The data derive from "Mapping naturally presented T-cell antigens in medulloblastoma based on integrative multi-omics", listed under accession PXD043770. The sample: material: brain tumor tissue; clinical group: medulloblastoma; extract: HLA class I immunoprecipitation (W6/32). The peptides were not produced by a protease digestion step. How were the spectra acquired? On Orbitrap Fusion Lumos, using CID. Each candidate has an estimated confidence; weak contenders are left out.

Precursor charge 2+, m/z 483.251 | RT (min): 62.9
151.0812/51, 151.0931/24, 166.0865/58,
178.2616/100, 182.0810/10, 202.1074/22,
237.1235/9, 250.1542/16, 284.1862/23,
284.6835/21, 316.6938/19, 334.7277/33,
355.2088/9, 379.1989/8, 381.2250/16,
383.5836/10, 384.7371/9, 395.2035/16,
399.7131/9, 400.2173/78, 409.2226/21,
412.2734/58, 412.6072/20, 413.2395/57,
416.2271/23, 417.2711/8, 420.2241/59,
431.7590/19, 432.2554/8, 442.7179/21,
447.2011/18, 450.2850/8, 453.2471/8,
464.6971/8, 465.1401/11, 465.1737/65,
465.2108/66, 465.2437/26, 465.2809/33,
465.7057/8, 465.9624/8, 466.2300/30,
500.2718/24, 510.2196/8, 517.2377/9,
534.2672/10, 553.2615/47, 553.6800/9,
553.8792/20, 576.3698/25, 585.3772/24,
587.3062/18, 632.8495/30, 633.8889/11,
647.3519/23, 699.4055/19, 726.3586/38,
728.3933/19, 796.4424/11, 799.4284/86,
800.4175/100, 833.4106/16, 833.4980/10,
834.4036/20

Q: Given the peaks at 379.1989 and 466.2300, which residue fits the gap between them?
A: The difference is 87.0311, which corresponds to serine (S), residue mass 87.0320.

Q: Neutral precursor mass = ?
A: Neutral mass: 964.487 Da; formula: (m/z − 1.00728) × 2.

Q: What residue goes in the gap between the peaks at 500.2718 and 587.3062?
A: The spacing comes out at 87.0344. That corresponds to serine (S), residue mass 87.0320.

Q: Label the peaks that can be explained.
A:
y1+ +F 166.0865
y3+ +NV 379.1989
y4+ +S 466.2300
y5+ +S 553.2615
b4+ 413.2395
b5+ +S 500.2718
b6+ +S 587.3062
b8+ +NV 800.4175

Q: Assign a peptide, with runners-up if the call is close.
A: AELVSSNVF (firm, 99%)

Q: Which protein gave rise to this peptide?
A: Jerky protein homolog (JRK, O75564), residues 308 to 316.

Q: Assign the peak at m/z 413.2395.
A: m/z 413.2395 = b4+; the first 4 residues (AELV), charge 1+.